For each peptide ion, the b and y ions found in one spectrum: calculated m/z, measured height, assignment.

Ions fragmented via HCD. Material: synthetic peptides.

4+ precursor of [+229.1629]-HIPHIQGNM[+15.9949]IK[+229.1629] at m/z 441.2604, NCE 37
[184.118,2] (b1++)
[240.660,3] (b2++)
[289.187,4] (b3++)
[319.194,2] (b6+++)
[357.716,39] (b4++)
[367.229,37] (b1)
[376.276,100] (y1)
[404.233,2] (y5++)
[414.258,9] (b5++)
[478.287,15] (b6++)
[480.313,45] (b2)
[489.360,22] (y2)
[506.798,14] (b7++)
[563.820,33] (b8++)
[577.366,2] (b3)
[637.337,2] (b9++)
[714.425,12] (b4)
[827.509,5] (b5)

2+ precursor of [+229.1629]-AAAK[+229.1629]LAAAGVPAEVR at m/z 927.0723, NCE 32
[175.119,60] (y1)
[274.187,100] (y2)
[301.207,27] (b1)
[372.244,20] (b2)
[443.282,18] (b3)
[571.320,73] (y5)
[592.382,16] (b9++)
[641.916,55] (b10++)
[705.935,11] (y12++)
[727.410,28] (y7)
[741.454,19] (y13++)
[776.972,50] (y14++)
[790.482,20] (b13++)
[798.447,24] (y8)
[800.539,51] (b4)
[869.484,27] (y9)
[913.624,31] (b5)
[940.521,36] (y10)
[984.661,16] (b6)
[1053.605,33] (y11)
[1055.698,18] (b7)
[1126.735,18] (b8)
[1183.756,11] (b9)
[1282.825,57] (b10)
[1410.863,13] (y12)
[1481.900,9] (y13)
[1579.957,17] (b13)

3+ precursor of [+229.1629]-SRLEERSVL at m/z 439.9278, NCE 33
[132.102,100] (y1)
[237.155,71] (b2++)
[358.219,71] (b4++)
[422.740,43] (b5++)
[423.240,14] (y7++)
[474.303,29] (y4)
[500.790,14] (b6++)
[501.291,29] (y8++)
[603.346,86] (y5)
[732.389,57] (y6)
[845.473,29] (y7)

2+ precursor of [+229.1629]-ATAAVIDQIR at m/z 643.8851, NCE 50
[175.119,98] (y1)
[288.203,14] (y2)
[301.207,47] (b1)
[402.255,40] (b2)
[416.262,65] (y3)
[443.261,2] (y8++)
[473.292,71] (b3)
[531.289,4] (y4)
[544.329,100] (b4)
[643.398,33] (b5)
[743.441,1] (y6)
[756.482,3] (b6)
[814.478,2] (y7)
[871.509,5] (b7)
[885.515,2] (y8)
[986.563,1] (y9)

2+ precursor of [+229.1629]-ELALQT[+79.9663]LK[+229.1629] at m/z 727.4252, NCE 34
[359.213,63] (b1)
[376.276,100] (y1)
[472.297,52] (b2)
[489.360,91] (y2)
[543.334,72] (b3)
[656.418,60] (b4)
[784.477,32] (b5)
[911.516,6] (y5)

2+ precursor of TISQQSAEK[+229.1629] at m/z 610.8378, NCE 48
[215.139,39] (b2)
[376.276,100] (y1)
[505.318,66] (y2)
[576.355,45] (y3)
[663.387,66] (y4)
[791.446,13] (y5)

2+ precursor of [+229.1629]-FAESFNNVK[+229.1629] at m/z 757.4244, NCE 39
[376.276,100] (y1)
[377.239,80] (b1)
[448.276,45] (b2)
[475.344,29] (y2)
[577.318,54] (b3)
[589.387,22] (y3)
[664.350,31] (b4)
[703.430,17] (y4)
[811.419,14] (b5)
[850.498,9] (y5)
[925.462,18] (b6)
[937.530,14] (y6)
[1039.505,24] (b7)
[1066.573,6] (y7)
[1137.610,10] (y8)
[1138.573,11] (b8)

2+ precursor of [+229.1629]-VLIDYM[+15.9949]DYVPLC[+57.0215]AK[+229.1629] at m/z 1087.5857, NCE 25
[329.239,18] (b1)
[376.276,16] (y1)
[442.323,21] (b2)
[447.313,10] (y2)
[555.407,24] (b3)
[607.344,11] (y3)
[670.434,47] (b4)
[720.428,2] (y4)
[817.480,100] (y5)
[833.497,10] (b5)
[916.549,17] (y6)
[923.470,2] (y13++)
[980.532,7] (b6)
[1079.612,65] (y7)
[1095.559,24] (b7)
[1194.639,14] (y8)
[1258.623,12] (b8)
[1341.674,6] (y9)
[1357.691,46] (b9)
[1504.738,19] (y10)
[1567.828,4] (b11)
[1619.765,10] (y11)
[1732.849,5] (y12)
[1845.933,3] (y13)

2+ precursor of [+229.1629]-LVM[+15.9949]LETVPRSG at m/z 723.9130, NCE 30
[343.254,100] (b1)
[416.225,57] (y4)
[442.323,58] (b2)
[515.294,14] (y5)
[589.358,18] (b3)
[616.341,74] (y6)
[642.881,36] (b9++)
[686.397,19] (b10++)
[745.384,19] (y7)
[831.485,30] (b5)
[858.468,18] (y8)
[932.532,13] (b6)
[1005.503,16] (y9)
[1031.601,25] (b7)
[1104.572,17] (y10)

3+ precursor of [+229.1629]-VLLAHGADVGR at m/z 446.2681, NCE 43
[175.119,34] (y1)
[232.140,6] (y2)
[329.239,71] (b1)
[331.209,61] (y3)
[356.180,6] (y7++)
[382.255,3] (b5++)
[410.766,3] (b6++)
[442.323,100] (b2)
[446.236,6] (y4)
[503.798,2] (b8++)
[517.273,7] (y5)
[555.407,63] (b3)
[574.294,44] (y6)
[626.444,29] (b4)
[711.353,6] (y7)
[782.390,4] (y8)
[895.474,1] (y9)